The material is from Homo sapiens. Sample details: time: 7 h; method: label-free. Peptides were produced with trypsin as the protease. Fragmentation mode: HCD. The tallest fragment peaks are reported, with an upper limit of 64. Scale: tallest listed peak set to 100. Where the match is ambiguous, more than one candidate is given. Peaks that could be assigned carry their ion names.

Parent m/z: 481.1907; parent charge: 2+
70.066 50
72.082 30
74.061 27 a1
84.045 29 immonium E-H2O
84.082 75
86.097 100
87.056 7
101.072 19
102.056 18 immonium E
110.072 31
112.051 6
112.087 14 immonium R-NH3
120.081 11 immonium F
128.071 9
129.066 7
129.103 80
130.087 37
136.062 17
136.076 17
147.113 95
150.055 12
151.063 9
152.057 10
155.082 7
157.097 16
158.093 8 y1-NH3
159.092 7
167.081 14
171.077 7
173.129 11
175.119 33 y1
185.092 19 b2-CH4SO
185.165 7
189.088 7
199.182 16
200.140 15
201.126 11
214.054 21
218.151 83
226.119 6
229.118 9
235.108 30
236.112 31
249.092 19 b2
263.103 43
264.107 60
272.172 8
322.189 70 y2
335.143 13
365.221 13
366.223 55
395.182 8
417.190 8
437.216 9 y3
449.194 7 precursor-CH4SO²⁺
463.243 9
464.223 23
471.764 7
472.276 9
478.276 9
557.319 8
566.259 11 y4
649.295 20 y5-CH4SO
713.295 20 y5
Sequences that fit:
1. TM(+15.99)M(+15.99)EDFR, probable
Mods: oxidation on M2 and oxidation on M3
Explained intensity: 21%
Backbone bonds with an ion: 5 of 6
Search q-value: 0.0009
From protein: Eukaryotic translation initiation factor 3 subunit B (EIF3B, P55884)
Location: 752-758
Order not fixed by the main ion series: T1-M2